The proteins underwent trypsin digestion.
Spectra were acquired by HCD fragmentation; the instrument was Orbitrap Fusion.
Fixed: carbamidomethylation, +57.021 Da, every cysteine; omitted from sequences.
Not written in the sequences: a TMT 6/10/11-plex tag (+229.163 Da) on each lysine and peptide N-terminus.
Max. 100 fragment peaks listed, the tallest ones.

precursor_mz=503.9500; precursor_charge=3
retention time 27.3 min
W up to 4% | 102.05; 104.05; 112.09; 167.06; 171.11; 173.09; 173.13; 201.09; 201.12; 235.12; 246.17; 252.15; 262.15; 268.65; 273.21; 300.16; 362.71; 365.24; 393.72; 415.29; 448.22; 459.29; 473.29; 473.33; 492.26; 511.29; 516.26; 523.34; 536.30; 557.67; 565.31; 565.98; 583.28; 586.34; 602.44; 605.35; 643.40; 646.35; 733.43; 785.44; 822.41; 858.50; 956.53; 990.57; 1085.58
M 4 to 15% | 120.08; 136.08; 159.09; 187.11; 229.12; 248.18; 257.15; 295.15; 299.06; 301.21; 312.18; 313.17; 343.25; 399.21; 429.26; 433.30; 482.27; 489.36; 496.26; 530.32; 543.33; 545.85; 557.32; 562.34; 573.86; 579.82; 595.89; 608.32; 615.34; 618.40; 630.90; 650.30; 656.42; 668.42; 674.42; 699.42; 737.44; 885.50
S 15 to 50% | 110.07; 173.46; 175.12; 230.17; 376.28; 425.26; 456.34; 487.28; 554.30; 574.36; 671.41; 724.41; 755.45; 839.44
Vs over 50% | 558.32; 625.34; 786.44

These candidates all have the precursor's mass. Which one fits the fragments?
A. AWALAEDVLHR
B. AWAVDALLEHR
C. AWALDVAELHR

Answer: C (AWALDVAELHR). A count of matched b and y ions gives 9 for A, 7 for B and 17 for C.

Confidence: 0.99
Annotated peaks: 102.05: imm(E); 110.07: imm(H); 112.09: imm(R-NH3); 159.09: imm(W); 171.11: internal VA; 173.09: internal AE-CO; 175.12: y1; 201.09: internal AE; 201.12: internal LD-CO; 229.12: internal LD; 230.17: whole tag; 268.65: y4-H2O^2+; 273.21: a1; 295.15: y2-NH3; 300.16: internal ALD; 301.21: b1; 312.18: y2; 313.17: y5^2+; 362.71: y6^2+; 425.26: y3; 459.29: a2; 487.28: b2; 536.30: y4-H2O; 554.30: y4; 558.32: b3; 608.32: y5-NH3; 625.34: y5; 671.41: b4; 724.41: y6; 786.44: b5; 822.41: y7-NH3; 839.44: y7; 885.50: b6; 956.53: b7; 1085.58: b8
Another precursor seems to contribute: LIPDSIGKDIEK, 4+, precursor 504.56. Ions: 376.28: y1; 456.34: b2; 618.40: y3; 668.42: b4; 733.43: y4; 755.45: b5